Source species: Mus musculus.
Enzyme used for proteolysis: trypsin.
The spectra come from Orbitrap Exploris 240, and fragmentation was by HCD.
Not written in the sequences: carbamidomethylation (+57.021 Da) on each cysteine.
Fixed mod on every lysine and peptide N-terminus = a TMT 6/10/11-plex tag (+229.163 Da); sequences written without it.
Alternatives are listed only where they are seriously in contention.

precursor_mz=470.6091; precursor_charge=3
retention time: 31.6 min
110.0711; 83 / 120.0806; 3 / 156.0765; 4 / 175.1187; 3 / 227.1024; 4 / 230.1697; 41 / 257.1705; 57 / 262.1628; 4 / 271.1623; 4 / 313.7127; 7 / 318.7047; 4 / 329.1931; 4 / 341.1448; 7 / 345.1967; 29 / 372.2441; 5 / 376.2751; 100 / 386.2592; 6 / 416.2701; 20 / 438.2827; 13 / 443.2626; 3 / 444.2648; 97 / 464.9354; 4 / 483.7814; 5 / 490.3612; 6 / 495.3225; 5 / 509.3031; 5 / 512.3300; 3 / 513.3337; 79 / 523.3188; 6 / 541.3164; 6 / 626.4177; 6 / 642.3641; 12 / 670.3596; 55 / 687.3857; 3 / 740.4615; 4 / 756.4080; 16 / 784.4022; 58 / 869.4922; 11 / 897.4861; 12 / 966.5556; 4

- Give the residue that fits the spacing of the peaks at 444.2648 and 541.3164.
  Delta = 97.0516; match: proline (P) (residue mass 97.0528).

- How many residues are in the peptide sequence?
  It has 8 residues.

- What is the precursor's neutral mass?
  M = (m/z − 1.00728) × 3 = 1408.805 Da.

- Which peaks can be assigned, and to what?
  * 376.2751 = y1 +K
* 513.3337 = y2 +H
* 257.1705 = y2 2+
* 626.4177 = y3 +L
* 313.7127 = y3 2+
* 740.4615 = y4 +N
* 966.5556 = y6 +PE
* 483.7814 = y6 2+
* 345.1967 = b1 +D
* 444.2648 = b2 +V
* 541.3164 = b3 +P
* 670.3596 = b4 +E
* 784.4022 = b5 +N
* 897.4861 = b6 +L
* 495.3225 = y2-H2O
* 416.2701 = a2
* 642.3641 = a4
* 756.4080 = a5
* 869.4922 = a6
* 464.9354 = parent-NH3 3+
* 227.1024 = internal-PE
* 341.1448 = internal-PEN
* 110.0711 = imm H
* 230.1697 = tag ion

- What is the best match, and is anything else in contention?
  DVPENLHK
Reliability: 0.99
Also possible: -

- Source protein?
  Endoribonuclease LACTB2 (Lactb2, Q99KR3), residues 248 to 255.